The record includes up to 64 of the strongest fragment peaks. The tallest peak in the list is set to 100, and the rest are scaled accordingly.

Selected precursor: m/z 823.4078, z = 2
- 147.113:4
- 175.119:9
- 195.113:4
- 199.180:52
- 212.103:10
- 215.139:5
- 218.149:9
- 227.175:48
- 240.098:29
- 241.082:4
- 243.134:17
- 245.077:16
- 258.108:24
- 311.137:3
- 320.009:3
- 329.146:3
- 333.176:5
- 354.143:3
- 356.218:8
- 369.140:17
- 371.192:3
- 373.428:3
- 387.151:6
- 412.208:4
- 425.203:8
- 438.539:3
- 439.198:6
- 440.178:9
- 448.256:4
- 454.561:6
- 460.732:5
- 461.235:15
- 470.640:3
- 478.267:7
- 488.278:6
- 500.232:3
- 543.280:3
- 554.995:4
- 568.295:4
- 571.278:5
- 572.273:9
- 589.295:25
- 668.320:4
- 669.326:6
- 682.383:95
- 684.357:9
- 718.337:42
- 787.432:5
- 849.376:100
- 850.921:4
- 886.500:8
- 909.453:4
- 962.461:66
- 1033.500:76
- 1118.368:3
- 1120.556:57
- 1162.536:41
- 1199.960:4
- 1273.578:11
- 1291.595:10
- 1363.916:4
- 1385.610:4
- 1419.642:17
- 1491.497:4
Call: LLEQEALMEQQDAK (0.99)
Molecular formula: C69H116N18O26S; Calculated mass: 1644.8029 Da; Error: -1.1 ppm; Bond coverage: 12 of 13; Organism: Mus musculus; Order taken from the database: none
Peak assignments: 849.376 [y7]; 1033.500 [y9]; 962.461 [y8]; 199.180 [a2]; 227.175 [b2]; 718.337 [y6]; 1162.536 [y10]; 240.098 [internal-EQ-H2O]; 589.295 [y5]; 258.108 [internal-EQ]; 1419.642 [y12]; 369.140 [internal-EQE-H2O]; 243.134 [internal-LE]; 461.235 [y4]; 1273.578 [y11-NH3]; 218.149 [y2]; 684.357 [b6]; 356.218 [b3]; 387.151 [internal-EQE]; 333.176 [y3]; 571.278 [y5-H2O]; 215.139 [internal-LE-CO]; 147.113 [y1]; 371.192 [internal-LEQ]; 311.137 [internal-QEA-H2O]; 329.146 [internal-QEA]; 500.232 [internal-LEQE]

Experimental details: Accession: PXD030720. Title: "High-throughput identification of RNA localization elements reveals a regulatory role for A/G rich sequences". The sample was obtained from Mus musculus. Sample details: material: RNA pull-down eluate from differentiated neuronal cell lysate; extract: desthiobiotinylated RNA affinity purification. Protease for the digest: trypsin. Instrument: Q Exactive HF. Fragment m/z values are singly charged equivalents where a charge could be assigned, and as recorded otherwise.